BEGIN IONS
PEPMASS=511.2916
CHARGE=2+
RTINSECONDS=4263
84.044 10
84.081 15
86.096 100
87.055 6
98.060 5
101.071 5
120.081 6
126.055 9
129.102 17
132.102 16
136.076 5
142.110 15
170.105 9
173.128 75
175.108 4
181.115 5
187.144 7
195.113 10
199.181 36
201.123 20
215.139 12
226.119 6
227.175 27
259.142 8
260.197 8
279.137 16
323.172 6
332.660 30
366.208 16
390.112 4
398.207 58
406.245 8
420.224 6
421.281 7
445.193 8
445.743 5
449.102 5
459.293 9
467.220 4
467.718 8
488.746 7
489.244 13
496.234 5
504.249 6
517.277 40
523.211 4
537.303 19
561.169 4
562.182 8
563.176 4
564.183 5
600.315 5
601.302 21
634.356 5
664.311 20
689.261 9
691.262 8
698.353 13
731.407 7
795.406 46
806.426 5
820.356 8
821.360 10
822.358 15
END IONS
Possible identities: {"LLPPPPQM(ox)L": "99%"}
Modifications: oxidation on M8 | Theoretical neutral mass: 1020.5678 Da | Matched intensity: 46% | Bonds covered: 6 of 8 | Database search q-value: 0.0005 | Protein match: Proline-rich protein PRCC (PRCC, Q92733) | Location: 50-58 | Taxon: Homo sapiens | Measured neutral mass: 1020.569 Da
Marked peaks: 86.096 = immonium L/I | 795.406 = y7 | 517.277 = internal PPPPQ | 199.181 = a2 | 227.175 = b2 | 601.302 = y5 | 664.311 = internal PPPPQM(ox) | 537.303 = y5-CH4SO | 279.137 = y2 | 132.102 = y1 | 698.353 = y6 | 215.139 = y2-CH4SO | 84.044 = immonium Q-NH3 | 731.407 = y7-CH4SO | 421.281 = b4 | 504.249 = y4 | 323.172 = internal PPQ | 420.224 = internal PPPQ | 101.071 = immonium Q | 634.356 = y6-CH4SO

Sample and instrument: The sample originates from Homo sapiens. HLA-I complexes from SK-N-MC/HLA-A*02:01 cells were immunoprecipitated (bb7.2 then w6/32) and acid-eluted. Peptides were fractionated on monolithic C18 RP-HPLC into pools, then analysed label-free on an Orbitrap Fusion. Experimental condition: run type: fraction series; strain: SK-N-MC expressing HLA-A*02:01; material: cells; health: Ewing sarcoma; treatment: interferon gamma; dose: 100 IU/mL; time: 24 h; extract: HLA class I peptides (bb7.2 immunoprecipitation); fraction: 3. The samples were not digested with a protease. Tandem mass spectra were obtained on Orbitrap Fusion by means of HCD fragmentation.